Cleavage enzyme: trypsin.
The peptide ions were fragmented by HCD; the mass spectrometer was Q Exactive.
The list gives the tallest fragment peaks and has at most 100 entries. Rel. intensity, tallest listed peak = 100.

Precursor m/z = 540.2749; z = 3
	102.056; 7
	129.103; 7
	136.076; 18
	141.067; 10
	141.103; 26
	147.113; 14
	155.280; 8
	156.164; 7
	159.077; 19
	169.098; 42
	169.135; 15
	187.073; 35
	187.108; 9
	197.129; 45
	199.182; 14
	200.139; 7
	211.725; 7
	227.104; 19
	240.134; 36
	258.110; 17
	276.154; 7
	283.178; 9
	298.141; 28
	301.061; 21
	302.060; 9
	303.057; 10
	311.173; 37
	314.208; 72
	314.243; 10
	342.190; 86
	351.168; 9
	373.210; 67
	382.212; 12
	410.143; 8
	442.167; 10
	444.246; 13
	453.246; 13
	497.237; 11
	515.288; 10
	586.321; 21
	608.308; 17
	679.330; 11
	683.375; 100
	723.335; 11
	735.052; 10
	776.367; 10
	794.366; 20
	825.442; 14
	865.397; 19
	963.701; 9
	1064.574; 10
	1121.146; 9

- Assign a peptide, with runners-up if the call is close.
  ADAPAEPAAAAPAAAPEK
Confidence: 99%
Other contenders: none in contention

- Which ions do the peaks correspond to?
  683.38 = y(7)+, 342.19 = y(7)++, 373.21 = y(3)+, 169.10 = internal AP, 311.17 = internal PAAA, 240.13 = internal APA, 187.07 = b(2)+, 298.14 = internal PAE, 141.10 = internal AP-CO, 586.32 = y(6)+, 794.37 = b(9)+, 865.40 = b(10)+, 159.08 = a(2)+, 227.10 = internal EP, 258.11 = b(3)+, 825.44 = y(9)+, 147.11 = y(1)+, 444.25 = y(4)+, 382.21 = internal PAAAA, 723.34 = b(8)+, 515.29 = y(5)+, 1064.57 = y(12)+, 776.37 = b(9)-H2O+, 187.11 = y(3)++, 276.15 = y(2)+, 129.10 = y(1)-H2O+, 102.06 = immonium E

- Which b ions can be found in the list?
  b2, b3, b8, b9 and b10.